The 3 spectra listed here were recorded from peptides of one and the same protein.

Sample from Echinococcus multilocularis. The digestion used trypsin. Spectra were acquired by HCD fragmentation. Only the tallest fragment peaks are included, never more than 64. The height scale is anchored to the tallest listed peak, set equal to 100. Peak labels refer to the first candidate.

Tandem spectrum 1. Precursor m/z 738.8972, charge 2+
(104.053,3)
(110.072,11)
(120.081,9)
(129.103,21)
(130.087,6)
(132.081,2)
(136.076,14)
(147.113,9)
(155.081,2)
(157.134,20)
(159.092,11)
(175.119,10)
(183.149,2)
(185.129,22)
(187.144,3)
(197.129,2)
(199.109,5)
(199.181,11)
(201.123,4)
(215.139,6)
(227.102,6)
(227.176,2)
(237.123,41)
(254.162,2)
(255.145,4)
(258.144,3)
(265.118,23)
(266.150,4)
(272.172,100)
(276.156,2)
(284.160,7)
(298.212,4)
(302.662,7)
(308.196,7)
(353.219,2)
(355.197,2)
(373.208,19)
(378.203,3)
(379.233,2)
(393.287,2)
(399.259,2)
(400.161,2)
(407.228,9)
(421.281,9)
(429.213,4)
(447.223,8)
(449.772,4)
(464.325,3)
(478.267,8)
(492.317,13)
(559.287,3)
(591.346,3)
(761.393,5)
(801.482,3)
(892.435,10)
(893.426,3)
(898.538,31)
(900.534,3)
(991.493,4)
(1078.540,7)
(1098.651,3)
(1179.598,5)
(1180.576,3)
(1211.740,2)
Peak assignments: 175.119 (y1 +R), 272.172 (y2 +P), 761.393 (y6), 892.435 (y7 +M), 991.493 (y8 +V), 1078.540 (y9 +S), 185.129 (b2 +AI), 298.212 (b3 +L), 399.259 (b4 +T), 254.162 (y2-H2O), 255.145 (y2-NH3), 157.134 (a2), 104.053 (imm. M), 120.081 (imm. F)
Sequence: AILTSVMFNLDPR
Reliability: almost certain, 99%
Looks chimeric with: TYLSLPPIIAPYK/2 at m/z 738.43, with 147.113 (y1), 265.118 (b2), 378.203 (b3), 407.228 (y3), 478.267 (y4), 591.346 (y5), 801.482 (y7), 898.538 (y8), 1098.651 (y10), 1211.740 (y11)

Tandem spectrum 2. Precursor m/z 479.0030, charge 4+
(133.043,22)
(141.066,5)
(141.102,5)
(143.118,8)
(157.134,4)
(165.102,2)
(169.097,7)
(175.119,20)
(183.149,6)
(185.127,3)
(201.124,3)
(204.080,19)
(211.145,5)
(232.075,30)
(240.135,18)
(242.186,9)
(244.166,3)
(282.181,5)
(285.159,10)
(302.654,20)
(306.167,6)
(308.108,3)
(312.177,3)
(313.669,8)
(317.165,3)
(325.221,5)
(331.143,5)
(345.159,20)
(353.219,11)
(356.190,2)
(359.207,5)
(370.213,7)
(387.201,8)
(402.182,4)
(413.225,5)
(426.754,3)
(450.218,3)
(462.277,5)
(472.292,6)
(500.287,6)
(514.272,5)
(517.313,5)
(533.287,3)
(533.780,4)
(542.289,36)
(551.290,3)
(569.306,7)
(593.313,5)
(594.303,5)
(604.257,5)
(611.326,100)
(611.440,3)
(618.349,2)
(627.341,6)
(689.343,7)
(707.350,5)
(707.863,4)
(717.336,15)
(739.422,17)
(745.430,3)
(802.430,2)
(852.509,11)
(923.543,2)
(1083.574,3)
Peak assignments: 175.119 (y1 +R), 312.177 (y2 +H), 413.225 (y3 +T), 514.272 (y4 +T), 611.326 (y5 +P), 306.167 (y5++), 739.422 (y6 +K), 370.213 (y6++), 852.509 (y7 +L), 426.754 (y7++), 923.543 (y8 +A), 462.277 (y8++), 1083.574 (y9 +C[Carbamidomethyl]), 542.289 (y9++), 627.341 (y11++ +GI), 707.350 (y12++ +C[Carbamidomethyl]), 211.145 (b2 +LP), 282.181 (b3 +A), 353.219 (b4 +A), 500.287 (b5 +F), 717.336 (b7 +C[Carbamidomethyl]G), 593.313 (y5-H2O), 594.303 (y5-NH3), 533.287 (y9-H2O++), 533.780 (y9-NH3++), 183.149 (a2), 325.221 (a4), 472.292 (a5), 689.343 (a7), 141.102 (internal PA-CO), 157.134 (internal AL-CO), 169.097 (internal PA), 185.127 (internal AL), 204.080 (internal C[Carbamidomethyl]A-CO), 232.075 (internal C[Carbamidomethyl]A), 240.135 (internal PAA), 242.186 (internal LK), 308.108 (internal FC[Carbamidomethyl]), 331.143 (internal C[Carbamidomethyl]GI), 345.159 (internal IC[Carbamidomethyl]A), 387.201 (internal PAAF), 402.182 (internal GIC[Carbamidomethyl]A), 604.257 (internal PAAFC[Carbamidomethyl]G), 133.043 (imm. C(cam))
Sequence: LPAAFC[Carbamidomethyl]GIC[Carbamidomethyl]ALKPTTHR
Reliability: almost certain, 99%

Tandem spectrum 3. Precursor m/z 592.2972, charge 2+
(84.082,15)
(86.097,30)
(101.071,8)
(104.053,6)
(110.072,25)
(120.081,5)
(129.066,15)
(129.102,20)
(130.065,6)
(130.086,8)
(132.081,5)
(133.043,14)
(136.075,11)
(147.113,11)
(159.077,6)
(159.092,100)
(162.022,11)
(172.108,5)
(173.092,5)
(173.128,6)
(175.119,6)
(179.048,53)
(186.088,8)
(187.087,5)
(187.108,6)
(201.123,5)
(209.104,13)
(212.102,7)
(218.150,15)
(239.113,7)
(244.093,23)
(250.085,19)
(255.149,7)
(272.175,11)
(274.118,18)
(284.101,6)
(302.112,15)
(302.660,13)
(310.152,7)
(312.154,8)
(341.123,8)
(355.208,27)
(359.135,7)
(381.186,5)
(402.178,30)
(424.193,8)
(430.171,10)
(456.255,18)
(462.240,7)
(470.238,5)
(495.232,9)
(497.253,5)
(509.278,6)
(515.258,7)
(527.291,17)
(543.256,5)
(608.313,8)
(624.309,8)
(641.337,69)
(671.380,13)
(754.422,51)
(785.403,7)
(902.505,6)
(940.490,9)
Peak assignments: 147.113 (y1 +K), 218.150 (y2 +A), 355.208 (y3 +H), 456.255 (y4 +T), 527.291 (y5 +A), 641.337 (y6 +N), 754.422 (y7 +L), 129.066 (b2 +AG), 244.093 (b3 +D), 430.171 (b4 +W), 543.256 (b5 +L), 129.102 (y1-H2O), 130.086 (y1-NH3), 201.123 (y2-NH3), 509.278 (y5-H2O), 624.309 (y6-NH3), 462.240 (y8-NH3++), 101.071 (a2), 402.178 (a4), 515.258 (a5), 173.092 (internal AT), 186.088 (internal NA), 209.104 (internal HA), 239.113 (internal TH), 274.118 (internal DW-CO), 302.112 (internal DW), 310.152 (internal ATH), 359.135 (internal GDW), 381.186 (internal ATHA), 424.193 (internal NATH), 84.082 (imm. K-NH3), 86.097 (imm. L/I), 110.072 (imm. H), 159.092 (imm. W)
Sequence: AGDWLNATHAK
Reliability: almost certain, 99%

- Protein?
  Fatty acid amide hydrolase 1 (EmuJ_000743700, A0A068YC55).

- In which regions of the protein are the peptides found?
  LPAAFCGICALKPTTHR (252-268), AILTSVMFNLDPR (305-317), AGDWLNATHAK (545-555).

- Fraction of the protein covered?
  Out of 593 residues, 41; that is 7%.